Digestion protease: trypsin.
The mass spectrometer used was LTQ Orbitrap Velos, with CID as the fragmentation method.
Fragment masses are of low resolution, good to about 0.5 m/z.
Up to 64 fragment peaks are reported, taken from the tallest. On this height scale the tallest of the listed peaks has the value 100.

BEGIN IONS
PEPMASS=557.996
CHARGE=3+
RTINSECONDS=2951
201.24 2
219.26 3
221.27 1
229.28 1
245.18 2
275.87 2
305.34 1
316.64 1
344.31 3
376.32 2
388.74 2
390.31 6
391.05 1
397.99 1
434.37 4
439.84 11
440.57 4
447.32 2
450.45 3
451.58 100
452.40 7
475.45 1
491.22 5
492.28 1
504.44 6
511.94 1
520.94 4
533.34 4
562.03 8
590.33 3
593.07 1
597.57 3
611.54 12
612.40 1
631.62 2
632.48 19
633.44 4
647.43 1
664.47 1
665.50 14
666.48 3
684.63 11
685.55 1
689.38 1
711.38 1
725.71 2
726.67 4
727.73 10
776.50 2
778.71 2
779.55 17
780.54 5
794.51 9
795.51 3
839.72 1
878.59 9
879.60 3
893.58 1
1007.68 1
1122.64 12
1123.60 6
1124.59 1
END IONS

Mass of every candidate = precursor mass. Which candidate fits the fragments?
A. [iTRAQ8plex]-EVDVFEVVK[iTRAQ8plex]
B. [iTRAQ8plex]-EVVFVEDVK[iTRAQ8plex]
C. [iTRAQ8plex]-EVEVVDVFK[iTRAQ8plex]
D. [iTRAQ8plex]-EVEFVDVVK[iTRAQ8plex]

B, that is, [iTRAQ8plex]-EVVFVEDVK[iTRAQ8plex]. Compare the matched b and y ions: 6 for A, 15 for B, 3 for C and 5 for D.

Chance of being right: 0.99
Fragment annotation:
390.31 → b_4²⁺
439.84 → b_5²⁺
447.32 → y_5²⁺
451.58 → y_1
452.40 → y_1 M+1
504.44 → b_6²⁺
520.94 → y_6²⁺
611.54 → b_8²⁺
632.48 → b_3
633.44 → b_3 M+1
665.50 → y_3
666.48 → y_3 M+1
779.55 → b_4
780.54 → b_4 M+1
794.51 → y_4
795.51 → y_4 M+1
878.59 → b_5
879.60 → b_5 M+1
893.58 → y_5
1007.68 → b_6
1122.64 → b_7
1123.60 → b_7 M+1